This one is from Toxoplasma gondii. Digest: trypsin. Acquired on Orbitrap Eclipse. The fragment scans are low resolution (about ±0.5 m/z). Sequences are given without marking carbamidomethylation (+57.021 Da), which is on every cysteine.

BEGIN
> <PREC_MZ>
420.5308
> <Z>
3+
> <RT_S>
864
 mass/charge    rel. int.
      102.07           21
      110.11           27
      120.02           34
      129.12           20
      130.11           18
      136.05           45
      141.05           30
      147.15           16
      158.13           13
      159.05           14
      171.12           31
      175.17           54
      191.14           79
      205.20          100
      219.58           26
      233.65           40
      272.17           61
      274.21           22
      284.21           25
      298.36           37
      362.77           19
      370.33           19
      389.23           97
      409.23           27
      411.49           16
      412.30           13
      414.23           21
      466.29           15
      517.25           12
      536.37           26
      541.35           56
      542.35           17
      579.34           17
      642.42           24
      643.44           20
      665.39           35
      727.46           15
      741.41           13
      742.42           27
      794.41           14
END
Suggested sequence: RDHGEEDFVR - 99%
Modifications: none
Mass error: +1.2 ppm
Share of listed intensity explained: 45%
Protein: Heat shock protein HSP28 (HSP28, S8F5A4)
Protein positions: 28-37
Neutral mass: 1258.571 Da
Assignments:
mz,ion
110.11,Imm-H
120.02,Imm-F
129.12,a(1)
158.13,y(1)-NH3
175.17,y(1)
205.20,b(3)++
233.65,b(4)++
272.17,b(2)
274.21,y(2)
298.36,b(5)++
362.77,b(6)++ or b(9)+++
409.23,b(3)
466.29,b(4)
536.37,y(4)
665.39,y(5)
794.41,y(6)